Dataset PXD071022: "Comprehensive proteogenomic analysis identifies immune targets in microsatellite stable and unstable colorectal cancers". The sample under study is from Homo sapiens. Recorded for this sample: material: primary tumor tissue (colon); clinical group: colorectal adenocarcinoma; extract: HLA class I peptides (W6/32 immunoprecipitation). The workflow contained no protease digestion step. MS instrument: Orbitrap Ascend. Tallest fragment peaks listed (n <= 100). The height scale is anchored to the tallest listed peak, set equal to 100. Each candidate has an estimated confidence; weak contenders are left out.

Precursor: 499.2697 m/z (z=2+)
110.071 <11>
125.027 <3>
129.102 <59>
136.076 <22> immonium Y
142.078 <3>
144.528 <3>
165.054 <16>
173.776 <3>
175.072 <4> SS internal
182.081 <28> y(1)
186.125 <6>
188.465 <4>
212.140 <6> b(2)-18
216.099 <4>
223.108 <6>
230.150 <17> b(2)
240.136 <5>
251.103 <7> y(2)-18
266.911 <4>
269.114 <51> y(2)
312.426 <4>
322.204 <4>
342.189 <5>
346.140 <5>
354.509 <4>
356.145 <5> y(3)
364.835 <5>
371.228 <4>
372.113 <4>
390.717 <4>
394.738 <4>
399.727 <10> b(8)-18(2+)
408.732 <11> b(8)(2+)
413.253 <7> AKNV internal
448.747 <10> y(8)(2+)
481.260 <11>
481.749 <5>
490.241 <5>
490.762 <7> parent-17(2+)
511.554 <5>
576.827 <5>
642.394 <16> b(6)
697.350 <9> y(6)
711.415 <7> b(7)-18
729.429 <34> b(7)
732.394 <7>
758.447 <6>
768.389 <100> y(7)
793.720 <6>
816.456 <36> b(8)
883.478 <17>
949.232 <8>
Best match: TKAKNVSSY (high)
Mods: none
Chemical formula: C43H72N12O15
Precursor mass error: +0.8 ppm
Cleavages seen: 6 of 8
Protein: Protein kinase C and casein kinase substrate in neurons protein 2 (PACSIN2, Q9UNF0)
Location: 380-388
Protein's organism: Homo sapiens
Residues whose order the peaks leave open: K4-V6